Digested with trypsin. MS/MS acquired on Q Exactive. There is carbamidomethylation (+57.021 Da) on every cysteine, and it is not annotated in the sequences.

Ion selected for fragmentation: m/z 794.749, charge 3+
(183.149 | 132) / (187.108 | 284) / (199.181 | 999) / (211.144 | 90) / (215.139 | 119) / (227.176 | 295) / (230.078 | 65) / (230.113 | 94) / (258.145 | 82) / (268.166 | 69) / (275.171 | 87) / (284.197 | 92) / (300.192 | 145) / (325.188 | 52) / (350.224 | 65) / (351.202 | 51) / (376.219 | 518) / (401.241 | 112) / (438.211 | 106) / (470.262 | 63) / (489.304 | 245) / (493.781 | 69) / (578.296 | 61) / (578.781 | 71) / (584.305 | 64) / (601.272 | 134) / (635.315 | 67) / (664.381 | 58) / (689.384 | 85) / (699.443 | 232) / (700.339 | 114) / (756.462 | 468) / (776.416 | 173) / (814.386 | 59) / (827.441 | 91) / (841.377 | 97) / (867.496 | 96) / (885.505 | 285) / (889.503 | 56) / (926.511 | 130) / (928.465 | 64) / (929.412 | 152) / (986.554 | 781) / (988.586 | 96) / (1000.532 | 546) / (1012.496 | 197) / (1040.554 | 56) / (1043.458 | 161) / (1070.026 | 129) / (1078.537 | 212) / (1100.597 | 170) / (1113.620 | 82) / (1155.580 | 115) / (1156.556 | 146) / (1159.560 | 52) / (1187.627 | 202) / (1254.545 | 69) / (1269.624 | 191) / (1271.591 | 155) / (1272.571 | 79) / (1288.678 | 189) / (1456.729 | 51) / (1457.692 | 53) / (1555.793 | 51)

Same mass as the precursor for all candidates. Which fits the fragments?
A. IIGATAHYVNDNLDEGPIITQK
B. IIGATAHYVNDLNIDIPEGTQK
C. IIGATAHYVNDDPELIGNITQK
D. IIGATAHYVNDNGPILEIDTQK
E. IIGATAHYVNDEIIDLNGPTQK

IIGATAHYVNDNLDEGPIITQK, choice A.

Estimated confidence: high, 99%
Peak labels:
ion	m/z
y2	275.171
y3	376.219
y4	489.304
y6	699.443
y6++	350.224
y7	756.462
y8	885.505
y9	1000.532
y10	1113.620
y13	1456.729
y14	1555.793
y16++	928.465
y20++	1078.537
b2	227.176
b3	284.197
b7	664.381
b8	827.441
b9	926.511
b10	1040.554
b11	1155.580
b11++	578.296
b12	1269.624
b12++	635.315
y2-NH3	258.145
y8-H2O	867.496
y20-NH3++	1070.026
a2	199.181
int. PI-CO	183.149
int. PI	211.144
int. IT	215.139
int. ND	230.078
int. TQ	230.113
int. GPI	268.166